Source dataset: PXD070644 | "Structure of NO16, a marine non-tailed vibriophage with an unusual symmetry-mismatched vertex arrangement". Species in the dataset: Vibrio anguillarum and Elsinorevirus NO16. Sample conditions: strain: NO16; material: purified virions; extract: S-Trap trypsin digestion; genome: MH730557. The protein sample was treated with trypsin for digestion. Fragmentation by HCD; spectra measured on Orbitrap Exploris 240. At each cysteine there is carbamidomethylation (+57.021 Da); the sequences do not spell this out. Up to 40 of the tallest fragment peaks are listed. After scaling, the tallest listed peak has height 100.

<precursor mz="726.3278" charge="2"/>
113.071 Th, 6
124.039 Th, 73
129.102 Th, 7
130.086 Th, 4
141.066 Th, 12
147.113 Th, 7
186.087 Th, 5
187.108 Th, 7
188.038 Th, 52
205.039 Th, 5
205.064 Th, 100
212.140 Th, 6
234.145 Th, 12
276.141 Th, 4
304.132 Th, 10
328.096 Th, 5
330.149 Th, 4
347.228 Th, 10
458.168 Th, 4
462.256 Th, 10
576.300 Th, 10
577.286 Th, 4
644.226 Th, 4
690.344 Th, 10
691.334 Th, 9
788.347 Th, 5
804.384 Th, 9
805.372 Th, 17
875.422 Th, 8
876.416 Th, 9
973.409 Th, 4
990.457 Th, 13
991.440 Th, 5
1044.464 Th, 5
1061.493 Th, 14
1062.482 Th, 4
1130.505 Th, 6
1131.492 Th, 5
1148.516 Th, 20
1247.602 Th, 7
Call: GM(ox)VSANAN(deam)NNDLSK
How sure: low, 40%
Other possibilities: GM(ox)VSANANNN(deam)DLSK (very low, 30%); GM(ox)VSANANN(deam)NDLSK (very low, 20%)
Annotated peaks under the best match: 147.113 (y1+) | 234.145 (y2+) | 347.228 (y3+) | 462.256 (y4+) | 576.300 (y5+) | 690.344 (y6+) | 805.372 (y7+) | 876.416 (y8+) | 990.457 (y9+) | 1061.493 (y10+) | 1148.516 (y11+) | 1247.602 (y12+) | 205.064 (b2+) | 304.132 (b3+) | 129.102 (y1-H2O+) | 130.086 (y1-NH3+) | 788.347 (y7-NH3+) | 973.409 (y9-NH3+) | 1044.464 (y10-NH3+) | 1130.505 (y11-H2O+) | 1131.492 (y11-NH3+) | 141.066 (b2-CH4SO+) | 276.141 (a3+) | 186.087 (internal-AN) | 187.108 (internal-VS)